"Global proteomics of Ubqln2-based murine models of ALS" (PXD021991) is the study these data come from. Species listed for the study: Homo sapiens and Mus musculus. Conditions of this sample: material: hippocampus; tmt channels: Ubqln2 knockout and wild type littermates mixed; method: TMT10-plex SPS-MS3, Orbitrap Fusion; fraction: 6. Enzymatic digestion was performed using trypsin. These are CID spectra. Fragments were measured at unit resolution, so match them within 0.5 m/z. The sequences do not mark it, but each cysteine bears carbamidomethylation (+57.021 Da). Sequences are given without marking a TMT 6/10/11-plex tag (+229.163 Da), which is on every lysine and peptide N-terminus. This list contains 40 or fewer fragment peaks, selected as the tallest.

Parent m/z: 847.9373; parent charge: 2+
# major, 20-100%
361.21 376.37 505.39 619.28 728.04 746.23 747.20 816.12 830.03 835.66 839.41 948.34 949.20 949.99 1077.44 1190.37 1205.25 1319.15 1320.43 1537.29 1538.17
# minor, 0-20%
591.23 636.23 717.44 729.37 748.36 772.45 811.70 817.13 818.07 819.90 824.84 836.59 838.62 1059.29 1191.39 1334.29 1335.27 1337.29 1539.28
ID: MEEQSDQLEK
Conf.: 99%
PTMs: only the fixed ones
Formula: C65[13C]8H121N15[15N]2O26S
Precursor error: +0.1 ppm
Intensity explained: 51%
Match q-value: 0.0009
Source protein: Huntingtin-interacting protein 1-related protein (Hip1r, Q9JKY5)
Neutral mass: 1693.860 Da
Order taken from the database: S5-D6
Explained peaks: 361.21 [b1], 376.37 [y1], 505.39 [y2], 591.23 [a3], 619.28 [b3], 729.37 [y4-NH3 or b4-H2O], 746.23 [y4], 816.12 [b5-H2O], 817.13 [b5-H2O+i], 838.62 [precursor-H2O²⁺], 948.34 [y6], 949.20 [b6], 1059.29 [b7-H2O], 1077.44 [b7], 1190.37 [b8], 1191.39 [b8+i], 1205.25 [y8], 1334.29 [y9]